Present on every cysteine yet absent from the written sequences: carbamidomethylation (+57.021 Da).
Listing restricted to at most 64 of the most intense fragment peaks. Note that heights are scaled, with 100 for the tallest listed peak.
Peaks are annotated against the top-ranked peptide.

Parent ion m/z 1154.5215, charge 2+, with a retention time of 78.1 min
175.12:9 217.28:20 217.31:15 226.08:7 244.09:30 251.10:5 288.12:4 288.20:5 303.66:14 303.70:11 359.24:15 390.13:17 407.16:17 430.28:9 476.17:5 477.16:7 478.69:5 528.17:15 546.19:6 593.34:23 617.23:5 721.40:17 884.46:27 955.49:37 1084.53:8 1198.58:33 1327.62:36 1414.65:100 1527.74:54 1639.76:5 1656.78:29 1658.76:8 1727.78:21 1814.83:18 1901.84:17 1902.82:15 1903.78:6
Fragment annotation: 175.12 is y1 | 226.08 is b2-H2O | 244.09 is b2 | 251.10 is int YS | 288.12 is int SAE | 288.20 is y2 | 359.24 is y3 | 390.13 is b3-NH3 | 407.16 is b3 | 430.28 is y4 | 476.17 is b4-H2O | 477.16 is b4-NH3 | 593.34 is y5 | 721.40 is y6 | 884.46 is y7 | 955.49 is y8 | 1084.53 is y9 | 1198.58 is y10 | 1327.62 is y11 | 1414.65 is y12 | 1527.74 is y13 | 1639.76 is y14-NH3 | 1656.78 is y14 | 1814.83 is y16
Peptide candidates:
1) QDYSSAELSENEAYQYAAIR	near certain, 99%
Modifications: none
Precursor mass error: -0.3 ppm
Backbone bonds with an ion: 17 of 19
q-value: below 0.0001
Protein match: Glucose-6-phosphate isomerase (pgi, Q9X670)
Organism: Streptococcus mutans
Precursor neutral mass: 2307.028 Da
Residues whose order the peaks leave open: Q1-D2, S5-A6

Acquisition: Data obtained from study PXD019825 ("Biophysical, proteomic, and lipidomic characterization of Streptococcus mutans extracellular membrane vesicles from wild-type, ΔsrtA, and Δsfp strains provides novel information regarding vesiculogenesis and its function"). Origin (species): Streptococcus mutans serotype C. Recorded for this sample: material: cytoplasmic membrane; medium: Terleckyj defined medium; genotype: wild type. Enzyme used for proteolysis: trypsin. The spectra were recorded on Q Exactive HF.